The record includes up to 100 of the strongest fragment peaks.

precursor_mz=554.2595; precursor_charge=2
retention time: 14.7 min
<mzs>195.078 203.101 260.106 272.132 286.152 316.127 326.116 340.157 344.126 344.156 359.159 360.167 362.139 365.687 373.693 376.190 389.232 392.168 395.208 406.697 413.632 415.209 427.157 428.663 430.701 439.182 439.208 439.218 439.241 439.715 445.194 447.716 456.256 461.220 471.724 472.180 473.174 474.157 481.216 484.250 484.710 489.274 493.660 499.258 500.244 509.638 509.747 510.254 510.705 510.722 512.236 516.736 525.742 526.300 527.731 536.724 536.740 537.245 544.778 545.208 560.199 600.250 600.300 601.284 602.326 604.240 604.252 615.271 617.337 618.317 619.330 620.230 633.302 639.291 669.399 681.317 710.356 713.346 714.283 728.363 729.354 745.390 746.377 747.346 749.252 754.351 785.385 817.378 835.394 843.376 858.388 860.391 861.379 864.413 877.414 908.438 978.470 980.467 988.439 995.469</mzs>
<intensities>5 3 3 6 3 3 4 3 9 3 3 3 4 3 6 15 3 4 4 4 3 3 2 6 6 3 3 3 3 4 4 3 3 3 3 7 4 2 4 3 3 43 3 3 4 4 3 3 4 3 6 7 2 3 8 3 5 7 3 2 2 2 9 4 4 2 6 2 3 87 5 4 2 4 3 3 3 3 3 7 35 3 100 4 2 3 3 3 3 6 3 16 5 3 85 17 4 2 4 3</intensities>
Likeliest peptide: (+42.01)-STMQELNSR, 85%
Mods: acetylation on the N-terminus
Chemical formula: C43H74N14O18S
Calculated monoisotopic mass: 1106.5026 Da
Precursor error: +1.6 ppm
Intensity explained: 61%
Bond coverage: 6 of 8
Protein match: Keratin, type I cytoskeletal 9 (KRT9, P35527)
Protein positions: 155-163
Precursor neutral mass: 1106.504 Da
Assignments:
376.190  y3
489.274  y4
618.317  y5
746.377  y6
373.693  y6++
877.414  y7
439.218  y7++
978.470  y8
362.139  b3
600.300  y5-H2O
601.284  y5-NH3
728.363  y6-H2O
729.354  y6-NH3
860.391  y7-NH3
430.701  y7-NH3++
481.216  y8-NH3++
344.126  b3-H2O
472.180  b4-H2O
473.174  b4-NH3
203.101  a2
260.106  MQ internal

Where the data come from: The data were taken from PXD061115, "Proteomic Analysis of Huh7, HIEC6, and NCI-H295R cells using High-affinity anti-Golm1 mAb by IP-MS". Sampled organism(s): Homo sapiens. Conditions of this sample: strain: HIEC-6; treatment: anti-Golm1 (GP73) antibody pull-down; extract: immunoprecipitation. Proteolysis was carried out with trypsin. The instrument in this experiment was Bruker Daltonics timsTOF series.